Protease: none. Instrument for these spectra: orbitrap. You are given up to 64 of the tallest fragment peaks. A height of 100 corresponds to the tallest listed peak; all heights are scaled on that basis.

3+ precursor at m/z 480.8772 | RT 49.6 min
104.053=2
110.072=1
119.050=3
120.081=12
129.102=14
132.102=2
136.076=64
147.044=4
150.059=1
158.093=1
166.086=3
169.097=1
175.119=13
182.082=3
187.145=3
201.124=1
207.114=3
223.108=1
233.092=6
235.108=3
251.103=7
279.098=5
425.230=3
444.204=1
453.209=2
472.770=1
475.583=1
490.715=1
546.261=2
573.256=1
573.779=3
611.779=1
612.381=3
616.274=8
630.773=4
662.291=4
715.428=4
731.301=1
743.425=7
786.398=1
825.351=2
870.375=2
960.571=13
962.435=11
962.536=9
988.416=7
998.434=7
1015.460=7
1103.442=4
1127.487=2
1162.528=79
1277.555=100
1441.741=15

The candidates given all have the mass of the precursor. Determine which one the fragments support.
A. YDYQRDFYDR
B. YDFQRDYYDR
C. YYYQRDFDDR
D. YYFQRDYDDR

B
Match counts for b and y ions: 6 for A, 11 for B, 2 for C and 2 for D.

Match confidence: confident, 99%
Fragment assignments:
- imm F, 120.081
- imm Y, 136.076
- y1-NH3+, 158.093
- y1+, 175.119
- a2+, 251.103
- b2+, 279.098
- y6++, 444.204
- y3+, 453.209
- y8-NH3++, 573.256
- y4+, 616.274
- y9-NH3++, 630.773
- y5+, 731.301
- b6+, 825.351
- y6-NH3+, 870.375
- b7+, 988.416
- y7-NH3+, 998.434
- y7+, 1015.460
- y8+, 1162.528
- y9+, 1277.555